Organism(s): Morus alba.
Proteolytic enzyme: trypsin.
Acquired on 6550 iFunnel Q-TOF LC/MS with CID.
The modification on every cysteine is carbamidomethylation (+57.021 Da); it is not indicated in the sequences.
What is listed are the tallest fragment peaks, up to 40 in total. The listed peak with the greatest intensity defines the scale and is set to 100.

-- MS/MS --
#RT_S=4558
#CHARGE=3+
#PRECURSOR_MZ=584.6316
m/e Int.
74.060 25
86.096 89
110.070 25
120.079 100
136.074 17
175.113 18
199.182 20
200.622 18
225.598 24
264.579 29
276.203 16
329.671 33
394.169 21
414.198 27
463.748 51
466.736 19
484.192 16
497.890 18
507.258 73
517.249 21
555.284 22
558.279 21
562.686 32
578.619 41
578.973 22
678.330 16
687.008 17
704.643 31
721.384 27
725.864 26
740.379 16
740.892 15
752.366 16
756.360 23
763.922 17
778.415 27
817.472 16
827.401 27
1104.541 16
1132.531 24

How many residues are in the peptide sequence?
Residues: 16.

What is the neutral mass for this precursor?
M = (m/z − 1.00728) × 3 = 1750.873 Da.

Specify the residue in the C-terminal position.
K = lysine.

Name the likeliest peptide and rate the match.
ALHDTFAAFGTILSCK (0.99)

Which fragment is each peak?
y1 2+ at 74.060, y3 at 394.169, y4 at 507.258, y6 at 721.384, y7 at 778.415, b7 at 756.360, b8 at 827.401, b8 2+ at 414.198, b11 at 1132.531, a11 at 1104.541, precursor-H2O 3+ at 578.619, imm L/I at 86.096, imm H at 110.070, imm F at 120.079

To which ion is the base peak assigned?
Assignment for m/z 120.079: imm F, i.e. the immonium ion of phenylalanine.